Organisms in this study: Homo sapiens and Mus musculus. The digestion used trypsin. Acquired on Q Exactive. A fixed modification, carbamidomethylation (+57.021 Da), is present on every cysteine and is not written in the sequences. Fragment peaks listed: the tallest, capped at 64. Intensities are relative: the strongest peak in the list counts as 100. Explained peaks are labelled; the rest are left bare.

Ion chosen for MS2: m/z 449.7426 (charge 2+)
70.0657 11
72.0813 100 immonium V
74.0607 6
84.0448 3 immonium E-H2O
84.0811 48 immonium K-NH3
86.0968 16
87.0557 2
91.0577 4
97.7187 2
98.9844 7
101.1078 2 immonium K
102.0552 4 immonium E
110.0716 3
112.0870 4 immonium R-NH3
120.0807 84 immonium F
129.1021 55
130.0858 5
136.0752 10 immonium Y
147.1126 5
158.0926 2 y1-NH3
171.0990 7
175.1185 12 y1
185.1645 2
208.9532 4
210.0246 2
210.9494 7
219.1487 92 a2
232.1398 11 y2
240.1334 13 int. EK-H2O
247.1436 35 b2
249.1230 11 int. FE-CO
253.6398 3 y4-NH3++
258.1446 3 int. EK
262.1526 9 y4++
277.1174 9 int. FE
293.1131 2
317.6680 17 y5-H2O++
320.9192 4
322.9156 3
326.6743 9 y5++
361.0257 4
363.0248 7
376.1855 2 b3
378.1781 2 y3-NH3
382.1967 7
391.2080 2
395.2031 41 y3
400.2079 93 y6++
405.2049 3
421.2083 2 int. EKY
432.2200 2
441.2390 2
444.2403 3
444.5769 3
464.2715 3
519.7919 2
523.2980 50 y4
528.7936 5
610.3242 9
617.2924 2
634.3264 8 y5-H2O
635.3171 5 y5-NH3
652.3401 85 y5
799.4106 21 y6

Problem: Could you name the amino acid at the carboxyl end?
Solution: R (arginine).

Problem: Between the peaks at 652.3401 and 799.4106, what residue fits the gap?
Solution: The observed gap, 147.0705, agrees with the residue mass of phenylalanine (F), 147.0684.

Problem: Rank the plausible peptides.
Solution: VFEKYGR
Chance of being right: 99%